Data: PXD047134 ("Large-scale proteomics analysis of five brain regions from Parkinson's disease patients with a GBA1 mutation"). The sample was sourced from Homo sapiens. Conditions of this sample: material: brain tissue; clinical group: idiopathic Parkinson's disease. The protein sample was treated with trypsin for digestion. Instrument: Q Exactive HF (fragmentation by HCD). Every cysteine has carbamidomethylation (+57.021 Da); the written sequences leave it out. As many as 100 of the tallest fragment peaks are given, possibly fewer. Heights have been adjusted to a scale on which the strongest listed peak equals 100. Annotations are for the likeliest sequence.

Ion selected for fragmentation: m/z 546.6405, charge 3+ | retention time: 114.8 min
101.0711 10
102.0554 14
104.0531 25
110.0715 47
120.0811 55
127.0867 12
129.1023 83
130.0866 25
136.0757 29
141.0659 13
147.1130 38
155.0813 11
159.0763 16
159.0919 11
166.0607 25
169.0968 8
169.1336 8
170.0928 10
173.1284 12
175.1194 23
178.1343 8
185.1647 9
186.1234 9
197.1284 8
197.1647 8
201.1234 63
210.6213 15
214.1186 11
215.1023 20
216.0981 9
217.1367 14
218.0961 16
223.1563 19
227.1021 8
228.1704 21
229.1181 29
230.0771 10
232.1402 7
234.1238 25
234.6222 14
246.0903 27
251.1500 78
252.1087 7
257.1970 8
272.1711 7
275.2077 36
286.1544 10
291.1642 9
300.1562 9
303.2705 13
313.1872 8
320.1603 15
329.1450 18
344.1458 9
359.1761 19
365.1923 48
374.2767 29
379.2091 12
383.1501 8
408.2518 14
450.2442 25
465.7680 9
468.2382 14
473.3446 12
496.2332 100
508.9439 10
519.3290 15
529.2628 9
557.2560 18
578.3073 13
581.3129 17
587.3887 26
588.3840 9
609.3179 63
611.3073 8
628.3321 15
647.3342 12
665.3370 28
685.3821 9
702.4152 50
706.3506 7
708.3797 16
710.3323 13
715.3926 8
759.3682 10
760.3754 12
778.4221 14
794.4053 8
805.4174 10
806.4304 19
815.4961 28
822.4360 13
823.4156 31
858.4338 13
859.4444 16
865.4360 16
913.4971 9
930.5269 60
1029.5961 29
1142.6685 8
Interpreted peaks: imm(M) (104.05), imm(H) (110.07), y1-H2O (129.10), y1-NH3 (130.09), y1 (147.11), int(NV-CO) (186.12), int(DL-CO) (201.12), int(NV) (214.12), int(VD) (215.10), int(NM-CO) (218.10), a2 (223.16), int(VK) (228.17), int(DL) (229.12), int(DN) (230.08), int(NM) (246.09), b2 (251.15), int(HN) (252.11), y2-H2O (257.20), y2 (275.21), int(NVV) (313.19), int(DNV) (329.15), int(DLD) (344.15), int(NMI) (359.18), b3 (365.19), y3 (374.28), int(HNM) (383.15), y7(2+) (408.25), y8(2+) (465.77), a4 (468.24), y4 (473.34), b4 (496.23), y13(3+) (508.94), y5 (587.39), b5 (609.32), y6-NH3 (685.38), y6 (702.42), b6 (708.38), y7 (815.50), b7 (823.42), y8-NH3 (913.50), y8 (930.53), y9 (1029.60), y10 (1142.67)
Best hit: LHNMIVDLDNVVKK, high, 99%
Modifications: none | Formula: C72H124N20O21S | Precursor error: +1.6 ppm | Matched intensity: 60% | Backbone bonds with an ion: 13 of 13 | Protein's organism: Homo sapiens